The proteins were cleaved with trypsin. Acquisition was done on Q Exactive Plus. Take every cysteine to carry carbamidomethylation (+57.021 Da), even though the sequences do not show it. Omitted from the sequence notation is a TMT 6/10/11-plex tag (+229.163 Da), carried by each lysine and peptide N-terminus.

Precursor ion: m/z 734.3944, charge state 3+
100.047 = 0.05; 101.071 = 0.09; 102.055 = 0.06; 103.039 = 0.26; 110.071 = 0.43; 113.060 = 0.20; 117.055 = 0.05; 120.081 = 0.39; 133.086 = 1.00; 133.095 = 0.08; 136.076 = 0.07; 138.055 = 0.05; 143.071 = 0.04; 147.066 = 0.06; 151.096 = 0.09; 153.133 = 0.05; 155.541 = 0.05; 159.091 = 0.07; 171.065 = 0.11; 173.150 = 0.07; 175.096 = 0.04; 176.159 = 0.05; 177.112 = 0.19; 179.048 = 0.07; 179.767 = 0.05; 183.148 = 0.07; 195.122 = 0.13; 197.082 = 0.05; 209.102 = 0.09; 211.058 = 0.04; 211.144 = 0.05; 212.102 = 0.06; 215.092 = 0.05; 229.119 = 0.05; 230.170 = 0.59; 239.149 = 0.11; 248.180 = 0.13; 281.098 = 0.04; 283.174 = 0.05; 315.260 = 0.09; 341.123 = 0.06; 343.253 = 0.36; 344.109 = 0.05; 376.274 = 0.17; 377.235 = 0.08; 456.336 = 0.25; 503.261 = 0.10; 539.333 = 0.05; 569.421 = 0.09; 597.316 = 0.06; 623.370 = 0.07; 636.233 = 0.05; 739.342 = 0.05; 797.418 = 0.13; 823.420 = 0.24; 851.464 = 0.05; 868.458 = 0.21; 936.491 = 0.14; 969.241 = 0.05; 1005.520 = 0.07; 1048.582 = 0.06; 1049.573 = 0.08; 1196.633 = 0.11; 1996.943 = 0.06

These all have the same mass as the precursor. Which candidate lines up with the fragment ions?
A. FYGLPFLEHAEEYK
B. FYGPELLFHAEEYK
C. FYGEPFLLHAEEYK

Option B: FYGPELLFHAEEYK. Matching the b and y ions to the spectrum gives 9 for A, 12 for B and 10 for C.

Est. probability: 0.99
Identified fragments:
102.06	imm. E
110.07	imm. H
120.08	imm. F
136.08	imm. Y
230.17	intact tag
376.27	y1
377.24	b1
503.26	y6^2
539.33	y2
597.32	b3
797.42	y4
823.42	b5
868.46	y5
936.49	b6
1005.52	y6
1049.57	b7
1196.63	b8